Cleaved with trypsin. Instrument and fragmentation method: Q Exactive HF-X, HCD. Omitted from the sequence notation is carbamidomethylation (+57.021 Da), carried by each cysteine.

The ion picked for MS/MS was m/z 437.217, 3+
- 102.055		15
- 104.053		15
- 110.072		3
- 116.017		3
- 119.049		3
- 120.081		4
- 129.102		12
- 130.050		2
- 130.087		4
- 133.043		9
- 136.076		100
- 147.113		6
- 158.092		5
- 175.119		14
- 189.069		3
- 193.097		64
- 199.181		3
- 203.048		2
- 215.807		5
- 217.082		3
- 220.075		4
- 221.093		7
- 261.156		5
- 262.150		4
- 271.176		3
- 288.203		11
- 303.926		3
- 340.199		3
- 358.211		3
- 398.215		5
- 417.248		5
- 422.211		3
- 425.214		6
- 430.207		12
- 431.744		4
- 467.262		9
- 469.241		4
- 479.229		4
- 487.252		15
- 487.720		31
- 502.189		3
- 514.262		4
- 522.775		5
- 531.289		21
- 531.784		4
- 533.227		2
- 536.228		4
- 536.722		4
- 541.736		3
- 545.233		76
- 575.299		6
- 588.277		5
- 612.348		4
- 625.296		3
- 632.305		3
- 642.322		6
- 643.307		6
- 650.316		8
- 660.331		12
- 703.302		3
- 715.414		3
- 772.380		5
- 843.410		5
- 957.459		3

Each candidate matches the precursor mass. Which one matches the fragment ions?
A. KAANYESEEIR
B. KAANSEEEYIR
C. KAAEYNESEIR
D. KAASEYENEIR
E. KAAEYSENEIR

Answer: D
Matched b and y fragment ions: 4 for A, 3 for B, 4 for C, 9 for D and 7 for E.

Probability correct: 99%
Fragment matches: 175.12 y1, 288.20 y2, 417.25 y3, 531.29 y4, 660.33 y5, 271.18 b3, 358.21 b4, 487.25 b5, 650.32 b6, 158.09 y1-NH3, 514.26 y4-NH3, 642.32 y5-H2O, 643.31 y5-NH3, 340.20 b4-H2O, 469.24 b5-H2O, 632.31 b6-H2O, 102.06 Imm-E, 136.08 Imm-Y
Another precursor seems to contribute: MGYNACTLHGGK [z=3] - 147.11 y1, 189.07 b2, 261.16 y3, 398.22 y4, 612.35 y6, 772.38 y7, 843.41 y8, 957.46 y9